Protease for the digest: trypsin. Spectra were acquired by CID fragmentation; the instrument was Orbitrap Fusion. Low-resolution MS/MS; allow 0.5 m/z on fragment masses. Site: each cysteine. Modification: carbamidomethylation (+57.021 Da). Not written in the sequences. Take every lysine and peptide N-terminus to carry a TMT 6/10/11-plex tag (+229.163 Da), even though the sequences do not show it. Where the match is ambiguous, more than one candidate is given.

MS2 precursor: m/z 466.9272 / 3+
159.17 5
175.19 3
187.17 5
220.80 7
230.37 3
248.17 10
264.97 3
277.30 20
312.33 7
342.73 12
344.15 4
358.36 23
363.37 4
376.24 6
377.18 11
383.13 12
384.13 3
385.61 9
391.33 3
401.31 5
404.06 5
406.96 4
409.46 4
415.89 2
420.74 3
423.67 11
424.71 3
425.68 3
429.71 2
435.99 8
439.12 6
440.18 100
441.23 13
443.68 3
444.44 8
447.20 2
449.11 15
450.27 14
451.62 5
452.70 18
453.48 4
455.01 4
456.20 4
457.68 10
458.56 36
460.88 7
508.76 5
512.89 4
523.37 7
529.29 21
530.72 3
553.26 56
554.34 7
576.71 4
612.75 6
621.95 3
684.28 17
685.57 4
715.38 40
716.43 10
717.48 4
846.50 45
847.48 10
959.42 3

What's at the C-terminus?
Arginine (R).

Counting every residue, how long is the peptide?
A total of 9 residues.

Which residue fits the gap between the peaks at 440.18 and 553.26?
Subtraction gives 113.08, which matches the residue mass of leucine or isoleucine (L/I) (113.08).

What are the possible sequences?
WLWMLGAHR
Posterior probability: 99%

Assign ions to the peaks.
159.17 imm(W) | 175.19 y1 | 220.80 y4^2 | 277.30 y5^2 | 342.73 y6^2 | 358.36 b3^2 | 383.13 y3 | 384.13 y3 iso1 | 423.67 b4^2 | 440.18 y4 | 441.23 y4 iso1 | 508.76 b6^2 | 529.29 b2 | 553.26 y5 | 554.34 y5 iso1 | 612.75 b8^2 | 684.28 y6 | 715.38 b3 | 716.43 b3 iso1 | 846.50 b4 | 847.48 b4 iso1 | 959.42 b5

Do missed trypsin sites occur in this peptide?
No missed cleavages.

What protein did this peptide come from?
S-adenosyl-L-methionine-dependent tRNA 4-demethylwyosine synthase TYW1 (TYW1, Q9NV66), residues 198 to 206.

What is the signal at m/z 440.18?
That peak, m/z 440.18, is y4: the last 4 residues (GAHR), charge 1+.